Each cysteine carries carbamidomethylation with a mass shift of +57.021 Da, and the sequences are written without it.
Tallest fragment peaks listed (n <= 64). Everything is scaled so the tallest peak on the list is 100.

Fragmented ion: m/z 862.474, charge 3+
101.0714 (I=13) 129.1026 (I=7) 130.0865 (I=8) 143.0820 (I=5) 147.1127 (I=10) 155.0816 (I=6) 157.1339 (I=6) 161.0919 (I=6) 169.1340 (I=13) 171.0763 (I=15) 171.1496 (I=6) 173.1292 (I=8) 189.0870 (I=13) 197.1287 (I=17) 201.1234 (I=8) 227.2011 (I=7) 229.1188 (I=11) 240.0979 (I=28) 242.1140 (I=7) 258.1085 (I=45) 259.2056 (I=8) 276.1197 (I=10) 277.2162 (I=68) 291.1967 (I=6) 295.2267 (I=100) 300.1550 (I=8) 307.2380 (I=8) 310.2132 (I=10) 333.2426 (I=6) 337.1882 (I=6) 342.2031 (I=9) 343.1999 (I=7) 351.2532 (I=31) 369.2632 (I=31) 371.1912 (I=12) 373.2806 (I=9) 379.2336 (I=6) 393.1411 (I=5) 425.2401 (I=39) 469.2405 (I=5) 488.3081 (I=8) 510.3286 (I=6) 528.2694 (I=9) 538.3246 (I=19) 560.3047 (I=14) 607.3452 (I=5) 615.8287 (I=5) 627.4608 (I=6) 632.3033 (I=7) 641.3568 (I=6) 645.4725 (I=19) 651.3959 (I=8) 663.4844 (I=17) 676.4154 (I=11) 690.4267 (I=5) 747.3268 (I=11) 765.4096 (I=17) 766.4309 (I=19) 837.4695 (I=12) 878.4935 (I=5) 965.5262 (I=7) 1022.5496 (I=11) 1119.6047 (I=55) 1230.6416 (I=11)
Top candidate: STSLPVLDLIDAIQPGSINYDLLK
Reliability: 0.90
Elemental formula: C117H193N27O38
Theoretical neutral mass: 2584.4000 Da
Protein match: Plastin-2 (LCP1, P13796)
Taxon: Homo sapiens
Observed mass: 2584.400 Da
Order taken from the database: S1-T2, L4-Q14, N19-Y20
Ions assigned: 1119.60 = y10+, 258.11 = b3-H2O+, 425.24 = internal PVLD, 538.32 = internal PVLDL, 765.41 = y6+, 171.08 = b2-H2O+, 560.30 = y10++, 101.07 = immonium Q, 189.09 = b2+, 371.19 = b4-H2O+, 1230.64 = y11-NH3+, 1022.55 = y9+, 147.11 = y1+, 310.21 = internal LPV, 276.12 = b3+, 373.28 = y3+, 342.20 = internal LDL, 488.31 = y4+, 130.09 = y1-NH3+, 300.16 = internal IDA, 632.30 = internal PGSINY, 965.53 = y8+, 129.10 = y1-H2O+, 242.11 = internal PGS, 161.09 = a2+, 393.14 = internal NYD, 469.24 = internal PGSIN, 878.49 = y7+

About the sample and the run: The sample is from Homo sapiens. HEPES/NP-40 lysis, reduction, alkylation, in-solution trypsin digestion, C18 desalting, SCX fractionation, Fe-IMAC phosphopeptide enrichment; EASY-nLC C18 nano-LC on a Q Exactive, positive-mode DDA top-10 HCD, 110 min gradient. Experimental condition: material: primary macrophages; treatment: influenza A virus infection (H3N2 Udorn); time: 6 h; extract: phosphopeptide enrichment (iron affinity); method: Q Exactive positive DDA top10 HCD, 110 min gradient. Dissociation method: HCD.